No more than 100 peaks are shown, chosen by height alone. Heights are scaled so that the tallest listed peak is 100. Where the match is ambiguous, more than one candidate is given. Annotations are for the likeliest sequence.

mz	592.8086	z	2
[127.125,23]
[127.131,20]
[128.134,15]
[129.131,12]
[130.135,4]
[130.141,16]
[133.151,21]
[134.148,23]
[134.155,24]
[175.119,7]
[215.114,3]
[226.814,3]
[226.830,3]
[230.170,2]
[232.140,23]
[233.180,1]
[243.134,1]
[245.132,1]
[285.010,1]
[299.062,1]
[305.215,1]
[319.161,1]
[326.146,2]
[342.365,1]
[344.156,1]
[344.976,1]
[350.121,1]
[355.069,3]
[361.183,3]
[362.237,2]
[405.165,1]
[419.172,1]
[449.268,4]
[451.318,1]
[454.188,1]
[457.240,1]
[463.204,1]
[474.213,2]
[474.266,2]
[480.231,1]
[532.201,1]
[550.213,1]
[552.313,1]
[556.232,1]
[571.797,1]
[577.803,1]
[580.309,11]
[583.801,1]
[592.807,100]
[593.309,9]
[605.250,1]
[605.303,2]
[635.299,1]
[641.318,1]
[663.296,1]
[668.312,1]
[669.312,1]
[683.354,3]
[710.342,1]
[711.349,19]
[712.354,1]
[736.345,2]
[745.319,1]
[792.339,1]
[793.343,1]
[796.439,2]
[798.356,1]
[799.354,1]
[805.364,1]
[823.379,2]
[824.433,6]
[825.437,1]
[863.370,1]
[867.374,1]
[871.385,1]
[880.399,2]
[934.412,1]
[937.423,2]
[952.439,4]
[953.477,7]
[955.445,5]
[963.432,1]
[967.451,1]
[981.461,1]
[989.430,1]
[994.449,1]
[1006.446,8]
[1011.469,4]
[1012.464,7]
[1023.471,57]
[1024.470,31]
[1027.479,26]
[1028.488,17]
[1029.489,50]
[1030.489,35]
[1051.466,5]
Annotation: tag reporter at 127.125; tag reporter at 127.131; tag reporter at 128.134; tag reporter at 129.131; tag reporter at 130.135; tag reporter at 130.141; tag reporter at 133.151; tag reporter at 134.148; tag reporter at 134.155; y1 at 175.119; y2-NH3 at 215.114; y2 at 232.140; intact tag at 305.215; y3-NH3 at 344.156; internal SMM at 350.121; y3 at 361.183; b1 at 362.237; b2 at 449.268; y4-NH3 at 457.240; internal SMMI at 463.204; y4 at 474.266; a3 at 552.313; b3 at 580.309; prec-H2O^2 at 583.801; prec^2 at 592.807; prec^2 isotope at 593.309; y5 at 605.303; a4 at 683.354; b4 at 711.349; b4 isotope at 712.354; y6 at 736.345; a5 at 796.439; y7-H2O at 805.364; y7 at 823.379; b5 at 824.433; b5 isotope at 825.437; b6 at 953.477
Proposed peptide: [TMTpro]-GSMMIEGR
Posterior probability: 0.99
PTMs: a TMTpro tag on the N-terminus; Molecular formula: C42[13C]7H86N12[15N]2O15S2; Theoretical neutral mass: 1183.6014 Da; Precursor error: +1.0 ppm; Explained intensity: 56%; Bond coverage: 7 of 7; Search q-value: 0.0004; Neutral mass: 1183.603 Da; Stretches of unproven order: none

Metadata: Protein digestion was performed with trypsin. Note that the instrument was Orbitrap Fusion Lumos.